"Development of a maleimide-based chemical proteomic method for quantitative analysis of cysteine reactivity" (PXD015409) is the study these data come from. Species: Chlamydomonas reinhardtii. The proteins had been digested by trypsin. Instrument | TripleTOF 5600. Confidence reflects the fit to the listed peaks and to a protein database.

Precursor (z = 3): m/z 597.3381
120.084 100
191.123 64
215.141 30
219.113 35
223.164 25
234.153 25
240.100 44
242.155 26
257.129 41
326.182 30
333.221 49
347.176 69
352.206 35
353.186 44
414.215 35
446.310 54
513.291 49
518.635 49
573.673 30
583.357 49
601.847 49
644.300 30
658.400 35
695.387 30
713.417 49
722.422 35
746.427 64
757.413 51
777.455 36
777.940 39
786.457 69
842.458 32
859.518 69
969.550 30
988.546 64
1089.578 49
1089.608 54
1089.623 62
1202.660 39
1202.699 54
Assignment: AFQQILTEIYHIVSK, probability 99%
Monoisotopic mass: 1788.9774 Da
Error: +8.4 ppm
Matched intensity: 66%
Bond coverage: 11 of 14
From protein: Ras-related protein YPTC6 (YPTC6, Q39572)
Observed mass: 1788.992 Da
Order not shown by the fragments: A1-F2, V13-K15
Assignments: 120.084: immonium F; 191.123: a2; 215.141: y4-NH3^2+; 219.113: b2; 242.155: int(QI); 257.129: int(QQ); 333.221: y3; 347.176: b3; 414.215: int(IYH); 446.310: y4; 513.291: int(YHIV); 583.357: y5; 601.847: y10^2+; 658.400: y11^2+; 713.417: y12-H2O^2+; 722.422: y12^2+; 746.427: y6; 777.455: y13-H2O^2+; 777.940: y13-NH3^2+; 786.457: y13^2+; 859.518: y7; 988.546: y8; 1089.608: y9; 1202.660: y10